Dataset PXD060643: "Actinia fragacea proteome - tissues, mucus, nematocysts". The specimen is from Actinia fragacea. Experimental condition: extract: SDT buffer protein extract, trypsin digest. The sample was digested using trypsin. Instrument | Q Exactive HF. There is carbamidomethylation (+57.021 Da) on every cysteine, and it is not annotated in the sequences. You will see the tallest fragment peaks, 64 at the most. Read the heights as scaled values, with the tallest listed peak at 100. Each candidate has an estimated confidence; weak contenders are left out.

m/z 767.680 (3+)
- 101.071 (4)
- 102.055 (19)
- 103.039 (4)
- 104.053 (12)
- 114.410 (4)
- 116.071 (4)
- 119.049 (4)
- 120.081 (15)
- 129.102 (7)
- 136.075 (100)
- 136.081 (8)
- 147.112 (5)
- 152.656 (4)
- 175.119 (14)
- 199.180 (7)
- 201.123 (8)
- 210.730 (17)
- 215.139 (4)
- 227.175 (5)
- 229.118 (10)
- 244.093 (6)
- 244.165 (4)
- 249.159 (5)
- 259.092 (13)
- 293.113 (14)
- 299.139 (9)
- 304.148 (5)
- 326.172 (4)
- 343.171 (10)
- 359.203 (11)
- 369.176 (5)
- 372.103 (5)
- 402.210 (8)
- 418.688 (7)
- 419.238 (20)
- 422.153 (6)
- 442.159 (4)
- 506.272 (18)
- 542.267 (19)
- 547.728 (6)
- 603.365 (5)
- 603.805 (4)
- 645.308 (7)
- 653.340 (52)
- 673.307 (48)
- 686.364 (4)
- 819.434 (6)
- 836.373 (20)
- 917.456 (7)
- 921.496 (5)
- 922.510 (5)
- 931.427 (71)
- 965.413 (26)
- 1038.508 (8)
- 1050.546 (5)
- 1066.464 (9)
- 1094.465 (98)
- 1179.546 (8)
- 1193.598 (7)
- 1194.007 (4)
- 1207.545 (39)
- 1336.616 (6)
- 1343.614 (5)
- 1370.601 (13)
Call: RADQAMYEELYYDFSPFR
Estimated probability: 0.99
Close rivals: none close
Modified residues: none
Molecular formula: C105H145N25O32S
Share of listed intensity explained: 77%
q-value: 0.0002
Interpreted peaks: 101.071 (Imm-Q); 102.055 (Imm-E); 104.053 (Imm-M); 120.081 (Imm-F); 136.075 (Imm-Y); 175.119 (y1); 244.093 (internal DQ); 259.092 (internal EE); 293.113 (internal YE); 343.171 (b3); 402.210 (y3-NH3); 418.688 (b7^2); 419.238 (y3); 422.153 (internal YEE); 442.159 (internal YYD); 506.272 (y4); 542.267 (b5); 547.728 (b9^2); 645.308 (a6); 653.340 (y5); 673.307 (b6); 836.373 (b7); 931.427 (y7); 965.413 (b8); 1066.464 (a9); 1094.465 (b9); 1179.546 (a10); 1207.545 (b10); 1336.616 (y10); 1370.601 (b11)